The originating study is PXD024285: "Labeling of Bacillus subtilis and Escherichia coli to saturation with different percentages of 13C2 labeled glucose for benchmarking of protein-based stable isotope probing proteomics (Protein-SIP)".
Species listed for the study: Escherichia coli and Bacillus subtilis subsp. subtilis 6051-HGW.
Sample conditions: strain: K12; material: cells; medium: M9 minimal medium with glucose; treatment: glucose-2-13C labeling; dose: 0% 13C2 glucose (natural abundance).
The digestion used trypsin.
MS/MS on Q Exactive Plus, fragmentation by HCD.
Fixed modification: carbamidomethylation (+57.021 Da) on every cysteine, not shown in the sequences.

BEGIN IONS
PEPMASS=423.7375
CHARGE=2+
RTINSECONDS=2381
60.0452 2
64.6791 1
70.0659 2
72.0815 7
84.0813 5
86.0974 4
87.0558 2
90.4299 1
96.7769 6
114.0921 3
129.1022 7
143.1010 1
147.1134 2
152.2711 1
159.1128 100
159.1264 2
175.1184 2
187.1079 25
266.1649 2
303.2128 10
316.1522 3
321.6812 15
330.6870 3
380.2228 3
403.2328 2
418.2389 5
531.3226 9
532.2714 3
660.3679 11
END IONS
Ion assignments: 147.1134 (y1+ +K), 303.2128 (y2+ +R), 531.3226 (y4+ +DL), 266.1649 (y4++), 660.3679 (y5+ +E), 330.6870 (y5++), 187.1079 (b2+ +VS), 316.1522 (b3+ +E), 129.1022 (y1-H2O+), 321.6812 (y5-H2O++), 159.1128 (a2+), 60.0452 (immonium S), 72.0815 (immonium V), 84.0813 (immonium K-NH3), 86.0974 (immonium L/I)
Proposed peptide: VSEDLRK
Certainty: favoured
Close rivals: VSEAKNAK (outside chance)
Different peptides fit this precursor.
Measured neutral mass: 845.460 Da